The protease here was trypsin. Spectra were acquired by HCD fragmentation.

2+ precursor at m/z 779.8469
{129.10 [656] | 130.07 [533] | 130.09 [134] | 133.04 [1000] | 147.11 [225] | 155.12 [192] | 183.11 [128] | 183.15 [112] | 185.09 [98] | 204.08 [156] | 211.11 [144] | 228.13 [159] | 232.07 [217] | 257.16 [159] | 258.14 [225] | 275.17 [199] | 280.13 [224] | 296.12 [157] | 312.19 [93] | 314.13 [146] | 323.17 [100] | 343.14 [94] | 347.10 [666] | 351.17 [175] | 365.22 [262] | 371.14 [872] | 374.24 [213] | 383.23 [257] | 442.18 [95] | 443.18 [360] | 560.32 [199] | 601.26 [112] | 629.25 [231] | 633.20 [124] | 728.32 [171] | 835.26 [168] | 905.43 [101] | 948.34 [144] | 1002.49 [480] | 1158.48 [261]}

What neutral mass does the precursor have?
First m/z − 1.00728, then × 2: 1557.679 Da.

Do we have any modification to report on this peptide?
Yes, the peptide has cyclisation to pyroglutamate on the N-terminus and carbamidomethylation on C3.

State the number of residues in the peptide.
Residues: 13.

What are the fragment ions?
147.11 is y1+ +K; 275.17 is y2+ +Q; 374.24 is y3+ +V; 560.32 is y4+ +W; 905.43 is y7+ +SEE; 1002.49 is y8+ +P; 211.11 is b2+ +(-17.03)-QV; 371.14 is b3+ +C(+57.02); 442.18 is b4+ +A; 129.10 is y1-H2O+; 130.09 is y1-NH3+; 257.16 is y2-H2O+; 258.14 is y2-NH3+; 183.11 is a2+; 343.14 is a3+; 296.12 is PSE-H2O internal; 314.13 is PSE internal; 347.10 is C(+57.02)AD internal; 443.18 is PSEE internal; 629.25 is PSEEW internal; 728.32 is PSEEWV internal; 133.04 is immonium C(cam)

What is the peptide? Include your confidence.
(-17.03)-QVC(+57.02)ADPSEEWVQK
Confidence: very high

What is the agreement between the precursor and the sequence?
The calculated value is m/z 779.8458, and the resulting error is +1.5 ppm.

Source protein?
C-C motif chemokine 3-like 1 (CCL3L1, P16619), residues 72 to 84; it is shared, with other genes numbering 1.